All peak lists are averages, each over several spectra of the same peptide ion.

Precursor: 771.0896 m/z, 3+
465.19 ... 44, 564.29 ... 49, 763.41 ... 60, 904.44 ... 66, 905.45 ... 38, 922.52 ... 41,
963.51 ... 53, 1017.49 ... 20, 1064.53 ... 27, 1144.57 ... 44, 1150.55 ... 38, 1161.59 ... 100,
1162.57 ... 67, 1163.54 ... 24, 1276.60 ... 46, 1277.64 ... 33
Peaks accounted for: y6 at 763.41; y8 at 963.51; y9 at 1064.53; y10 at 1161.59; y11 at 1276.60; b4 at 465.19; b5 at 564.29; b9 at 922.52; b11 at 1150.55; b9-18 at 904.44; b10-18 or b19-18^2 at 1017.49; b9-18 M+1 at 905.45; y10 M+1 at 1162.57; y11 M+1 at 1277.64
Plausible peptides:
#1 HVLDVTGVTIDPTSLFDIQIK: 0.90
Calculated mass: 2310.2471 Da
Intensity explained: 91%
Backbone bonds with an ion: 8 of 20
Order taken from the database: H1-D4, T6-T9, S14-L15, F16-K21

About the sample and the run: organism=Zea mays. Acquired with HCD fragmentation. Fragment m/z values are accurate only to about 0.5.